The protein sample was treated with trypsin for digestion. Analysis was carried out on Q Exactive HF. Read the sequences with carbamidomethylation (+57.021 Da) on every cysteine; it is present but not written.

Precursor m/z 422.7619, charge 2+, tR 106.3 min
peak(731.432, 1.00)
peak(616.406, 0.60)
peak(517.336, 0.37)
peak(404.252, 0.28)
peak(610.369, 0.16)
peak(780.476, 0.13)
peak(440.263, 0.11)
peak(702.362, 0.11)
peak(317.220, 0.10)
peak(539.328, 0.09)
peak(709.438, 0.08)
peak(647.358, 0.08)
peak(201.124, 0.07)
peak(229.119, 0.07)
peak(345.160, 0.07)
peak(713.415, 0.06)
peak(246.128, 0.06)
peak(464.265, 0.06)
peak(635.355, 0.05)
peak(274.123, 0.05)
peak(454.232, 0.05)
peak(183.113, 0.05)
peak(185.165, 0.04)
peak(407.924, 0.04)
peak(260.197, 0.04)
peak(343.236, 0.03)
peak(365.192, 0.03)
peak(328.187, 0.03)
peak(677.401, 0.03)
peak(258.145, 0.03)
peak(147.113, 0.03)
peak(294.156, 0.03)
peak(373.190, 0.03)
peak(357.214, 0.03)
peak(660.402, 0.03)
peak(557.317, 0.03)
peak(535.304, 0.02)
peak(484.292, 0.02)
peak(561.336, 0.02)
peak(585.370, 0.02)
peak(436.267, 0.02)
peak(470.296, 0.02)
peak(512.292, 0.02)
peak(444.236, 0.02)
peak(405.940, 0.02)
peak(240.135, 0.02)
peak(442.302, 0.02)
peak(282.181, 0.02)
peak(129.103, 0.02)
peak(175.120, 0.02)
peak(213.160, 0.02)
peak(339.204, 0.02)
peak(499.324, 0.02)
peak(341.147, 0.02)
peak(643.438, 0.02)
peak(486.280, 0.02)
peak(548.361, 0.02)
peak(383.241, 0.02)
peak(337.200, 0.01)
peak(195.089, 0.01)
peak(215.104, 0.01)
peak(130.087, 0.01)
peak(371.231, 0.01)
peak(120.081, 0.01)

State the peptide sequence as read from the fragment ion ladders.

Converting the precursor at m/z 422.7619 (2+) to neutral mass gives 843.509 Da.

y series read C-terminus first; origin at water plus a proton (19.018):
y1 147.113: +128.095 = K
y2 260.197: +113.084 = L/I
y3 317.220: +57.023 = G
y4 404.252: +87.032 = S
y5 517.336: +113.084 = L/I
y6 616.406: +99.070 = V
y7 731.432: +115.026 = D
Intact peptide (MH+) less the final y ion: 113.08 = L/I

Reading from the N-terminal end, the b series starts at a proton (1.007):
b2 229.119: +228.112 = a mass that would fit D + L/I, or E + V, or M + P
b3 328.187: +99.068 = V

It matches LDVLSGLK, which is 843.507 Da by calculation. The steps do not tell L from I, so the letters chosen there are not shown by the ladders.

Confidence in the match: 99%
Ion assignments:
ion	m/z
y(1)	147.113
y(2)	260.197
y(3)	317.220
y(4)	404.252
y(5)	517.336
y(6)	616.406
y(7)	731.432
b(2)	229.119
b(3)	328.187
y(1)-H2O	129.103
y(1)-NH3	130.087
y(5)-H2O	499.324
y(7)-H2O	713.415
y(7)-H2O++	357.214
a(2)	201.124
DV internal	215.104
LSG-H2O internal	240.135
LSG internal	258.145
LSGL internal	371.231
Probably co-isolated: VLCLAVAVGHVK (3+, m/z 422.59): b(2) 213.160, b(3) 373.190, y(3) 383.241, y(4) 440.263, b(4) 486.280, y(5) 539.328, b(5) 557.317, y(6) 610.369, y(7) 709.438, y(8) 780.476